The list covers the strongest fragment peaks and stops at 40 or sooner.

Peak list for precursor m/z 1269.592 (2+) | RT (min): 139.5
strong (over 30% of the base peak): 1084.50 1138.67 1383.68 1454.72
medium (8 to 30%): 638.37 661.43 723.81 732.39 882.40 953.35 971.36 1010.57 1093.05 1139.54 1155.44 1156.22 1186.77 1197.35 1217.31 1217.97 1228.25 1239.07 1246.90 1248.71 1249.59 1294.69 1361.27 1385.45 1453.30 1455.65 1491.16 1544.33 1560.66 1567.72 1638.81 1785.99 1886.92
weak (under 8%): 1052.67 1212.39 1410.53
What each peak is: y11 (1454.72), y10 (1383.68), y18++ (1138.67), b9 (1084.50), y5 (732.39), y7 (1010.57), y12 (1567.72), b8 (971.36), y11 M+1 (1455.65), y8 (1139.54), y4 (661.43), b8-H2O (953.35), b10 (1155.44), y15 (1886.92), y13 (1638.81), y14 (1785.99), b7-H2O (882.40), y19++ (1212.39)
Putative IDs:
1. DFPEYTFAIADEEDYAGEVK(tmt) (confidence 0.99)
Mods: a TMT 6/10/11-plex tag on K20; Elemental formula: C113[13C]4H165N22[15N]O40; Bond coverage: 12 of 19; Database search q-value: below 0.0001; Protein match: Protein disulfide-isomerase A4 (PDIA4, P13667); Neutral mass: 2537.169 Da; Residues whose order the peaks leave open: P3-Y5, D11-E12, D14-Y15, G17-K20

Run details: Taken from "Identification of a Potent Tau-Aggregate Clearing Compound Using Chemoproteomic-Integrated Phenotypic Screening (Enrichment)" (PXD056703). The sample originates from Homo sapiens. Experimental condition: strain: SH-SY5Y; material: cell lysate; extract: streptavidin enrichment of probe-labelled proteins. Peptides were produced with trypsin as the protease. The mass spectrometer used was Orbitrap Fusion Lumos, with CID as the fragmentation method. Fragments were measured at unit resolution, so match them within 0.5 m/z.